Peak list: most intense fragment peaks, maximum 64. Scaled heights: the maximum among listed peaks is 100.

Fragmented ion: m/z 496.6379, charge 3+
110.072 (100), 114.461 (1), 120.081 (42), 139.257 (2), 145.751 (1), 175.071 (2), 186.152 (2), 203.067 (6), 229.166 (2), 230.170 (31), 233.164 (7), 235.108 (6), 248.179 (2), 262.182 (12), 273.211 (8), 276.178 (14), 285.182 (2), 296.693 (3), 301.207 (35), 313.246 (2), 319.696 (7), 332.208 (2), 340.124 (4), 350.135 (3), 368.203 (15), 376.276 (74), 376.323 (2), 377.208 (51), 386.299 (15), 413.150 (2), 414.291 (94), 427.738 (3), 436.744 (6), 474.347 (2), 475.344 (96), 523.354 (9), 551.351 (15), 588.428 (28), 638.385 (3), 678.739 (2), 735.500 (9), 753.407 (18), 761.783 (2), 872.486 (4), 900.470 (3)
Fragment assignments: y1 +K[+229.1629] 376.276; y2 +V 475.344; y3 +I 588.428; y4 +F 735.500; b1 +[+229.1629]-A 301.207; b2 +L 414.291; b3 +H 551.351; b3(2+) 276.178; b4 +S 638.385; b4(2+) 319.696; b5 +D 753.407; b5(2+) 377.208; b6 +F 900.470; b5-H2O(2+) 368.203; a1 273.211; a2 386.299; a3 523.354; a6 872.486; int SD-CO 175.071; int SD 203.067; int HSD 340.124; int SDF 350.135; H immonium 110.072; F immonium 120.081; tag ion 230.170
ID: [+229.1629]-ALHSDFIVK[+229.1629] 99%
Chemical formula: C64[13C]8H116N14[15N]2O17
Mass error: +0.4 ppm
Bonds covered: 8 of 8
Source protein: Tyrosine-protein kinase JAK3 (JAK3, P52333)
Protein positions: 877-885
Residues whose order the peaks leave open: none

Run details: Material from Homo sapiens was analysed. Sample details: material: lysate mix of HEK293, K-562, HepG2 cells and placenta; method: kinobeads pull-down, TMT labelled. The digestion used trypsin.